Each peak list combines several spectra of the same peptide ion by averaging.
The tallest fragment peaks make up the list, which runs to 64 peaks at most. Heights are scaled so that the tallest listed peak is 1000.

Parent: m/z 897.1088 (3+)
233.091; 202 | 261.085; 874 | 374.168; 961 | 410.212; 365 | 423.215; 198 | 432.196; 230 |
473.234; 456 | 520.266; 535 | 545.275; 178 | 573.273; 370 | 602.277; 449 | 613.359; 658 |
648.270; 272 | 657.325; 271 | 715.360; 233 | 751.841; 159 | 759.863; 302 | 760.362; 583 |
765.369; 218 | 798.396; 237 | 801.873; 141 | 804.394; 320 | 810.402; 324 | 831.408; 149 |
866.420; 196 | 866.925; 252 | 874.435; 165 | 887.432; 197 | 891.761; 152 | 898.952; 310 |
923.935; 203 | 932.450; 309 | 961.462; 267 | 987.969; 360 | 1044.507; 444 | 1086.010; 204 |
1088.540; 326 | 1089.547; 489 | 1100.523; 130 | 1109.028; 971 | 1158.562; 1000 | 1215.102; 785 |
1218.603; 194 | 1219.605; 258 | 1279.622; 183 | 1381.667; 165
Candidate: MEIVELQDHPFYVGVQFHPEFK
Confidence: 99%
Mods: none | Calculated mass: 2688.3046 Da | Explained intensity: 62% | Cleavages seen: 15 of 21 | Order taken from the database: H9-Y12, G14-V15, E20-K22
Fragment ions: {"a2": 233.091, "b2": 261.085, "b3": 374.168, "y3": 423.215, "b4": 473.234, "y4": 520.266, "b5": 602.277, "y5": 657.325, "b6": 715.360, "b12++": 751.841, "y6": 804.394, "y20+++": 810.402, "y14++": 866.420, "y14++ 13C": 866.925, "y15++": 923.935, "y7": 932.450, "y16++": 987.969, "y17++": 1044.507, "y9": 1088.540, "y18-NH3++": 1100.523, "y18++": 1109.028, "y19++": 1158.562, "y20++": 1215.102, "y21++": 1279.622}

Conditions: The sample comes from Zea mays. Ion dissociation was performed by CID.